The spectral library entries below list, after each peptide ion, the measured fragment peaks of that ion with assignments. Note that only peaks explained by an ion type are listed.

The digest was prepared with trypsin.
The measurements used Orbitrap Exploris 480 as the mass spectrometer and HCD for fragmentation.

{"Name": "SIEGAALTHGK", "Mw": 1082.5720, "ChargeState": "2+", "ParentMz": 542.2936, "data": [[110.071,77,"immonium H"],[129.102,100,"y1-H2O"],[130.086,21,"y1-NH3"],[147.113,24,"y1"],[173.128,78,"a2"],[183.113,6,"b2-H2O"],[186.124,7,"y2-H2O"],[201.123,23,"b2"],[341.195,11,"y3"],[433.230,7,"y9-H2O²⁺"],[442.242,12,"y4"],[458.218,7,"b5"],[555.325,7,"y5"],[626.359,7,"y6"],[697.397,5,"y7"],[754.421,20,"y8"],[865.449,9,"y9-H2O"],[883.463,32,"y9"]]}
Certainty: 99%

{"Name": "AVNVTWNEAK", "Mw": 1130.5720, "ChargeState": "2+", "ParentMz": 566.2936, "data": [[129.102,11,"y1-H2O"],[130.086,5,"y1-NH3"],[143.118,100,"a2"],[147.113,8,"y1"],[159.091,5,"immonium W"],[171.113,38,"b2"],[186.124,35,"int(VN-CO)"],[200.139,2,"y2-H2O"],[201.123,5,"y2-NH3"],[214.119,18,"int(VN)"],[218.150,12,"y2"],[244.093,6,"int(NE)"],[260.139,2,"int(TW-CO)"],[285.156,41,"b3"],[288.135,7,"int(TW)"],[297.156,5,"int(NVT-H2O)"],[301.130,4,"int(WN)"],[315.130,6,"int(NEA)"],[315.166,7,"int(NVT)"],[329.181,7,"y3-H2O"],[347.192,7,"y3"],[356.229,5,"a4"],[384.224,3,"b4"],[402.177,6,"int(TWN)"],[430.172,5,"int(WNE)"],[444.208,6,"y4-NH3"],[461.235,25,"y4"],[531.219,7,"int(TWNE)"],[630.287,5,"y5-NH3"],[647.314,29,"y5"],[730.354,3,"y6-H2O"],[731.339,3,"y6-NH3"],[748.361,73,"y6"],[847.430,19,"y7"],[943.462,2,"y8-H2O"],[944.448,10,"y8-NH3"],[961.473,39,"y8"]]}
Certainty: 99%

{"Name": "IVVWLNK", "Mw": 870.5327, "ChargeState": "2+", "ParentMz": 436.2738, "data": [[129.102,18,"y1-H2O"],[130.086,3,"y1-NH3"],[147.113,9,"y1"],[159.092,11,"immonium W"],[171.149,4,"int(VV-CO)"],[185.165,100,"a2"],[199.144,3,"int(VV)"],[213.160,38,"b2"],[228.135,3,"int(LN)"],[243.145,4,"y2-H2O"],[244.130,9,"y2-NH3"],[258.161,10,"int(VW-CO)"],[261.156,50,"y2"],[272.176,6,"int(WL-CO)"],[286.155,35,"int(VW)"],[300.171,5,"int(WL)"],[312.228,2,"b3"],[330.197,1,"y5²⁺"],[357.213,5,"y3-NH3"],[374.240,39,"y3"],[385.224,8,"int(VVW)"],[399.239,6,"int(VWL)"],[414.213,5,"int(WLN)"],[470.311,1,"a4"],[498.308,3,"b4"],[513.282,3,"int(VWLN)"],[543.292,4,"y4-NH3"],[560.319,38,"y4"],[642.361,3,"y5-NH3"],[659.387,58,"y5"],[758.455,20,"y6"]]}
Certainty: 99%